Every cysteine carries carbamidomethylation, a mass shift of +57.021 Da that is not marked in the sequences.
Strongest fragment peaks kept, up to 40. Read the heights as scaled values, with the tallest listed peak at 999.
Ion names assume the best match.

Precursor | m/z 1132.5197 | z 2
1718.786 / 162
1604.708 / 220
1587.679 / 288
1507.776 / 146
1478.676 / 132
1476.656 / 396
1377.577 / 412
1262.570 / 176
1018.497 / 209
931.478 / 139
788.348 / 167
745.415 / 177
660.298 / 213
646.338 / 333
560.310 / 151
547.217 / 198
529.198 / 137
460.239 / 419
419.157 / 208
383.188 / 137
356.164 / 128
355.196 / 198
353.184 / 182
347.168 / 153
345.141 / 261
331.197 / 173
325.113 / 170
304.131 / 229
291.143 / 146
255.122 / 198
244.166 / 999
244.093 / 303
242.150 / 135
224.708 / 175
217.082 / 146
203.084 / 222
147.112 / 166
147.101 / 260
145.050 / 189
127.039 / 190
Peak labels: y1 = 147.112; y2 = 244.166; y4 = 460.239; y6 = 646.338; y7 = 745.415; y9 = 931.478; y10 = 1018.497; y12 = 1262.570; y13 = 1377.577; y14 = 1476.656; y15 = 1604.708; b2 = 203.084; b3 = 304.131; b4 = 419.157; b5 = 547.217; b6 = 660.298; b7 = 788.348; y3-H2O = 355.196; y15-NH3 = 1587.679; b5-H2O = 529.198; int(TD) = 217.082; int(QL) = 242.150; int(DQ) = 244.093; int(TDQ) = 345.141
Assignment: MATDQLQVDEDSGEVSVSEPK [0.99]
Mods: none | Molecular formula: C92H150N24O40S | Matched intensity: 70% | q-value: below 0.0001 | Measured neutral mass: 2263.025 Da

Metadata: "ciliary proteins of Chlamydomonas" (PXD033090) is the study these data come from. The sample is from Chlamydomonas reinhardtii. Conditions of this sample: strain: 21gr (CC-1690, mt+); genotype: wild type; material: cilia. The proteins had been digested by trypsin. Acquisition: HCD on Q Exactive HF.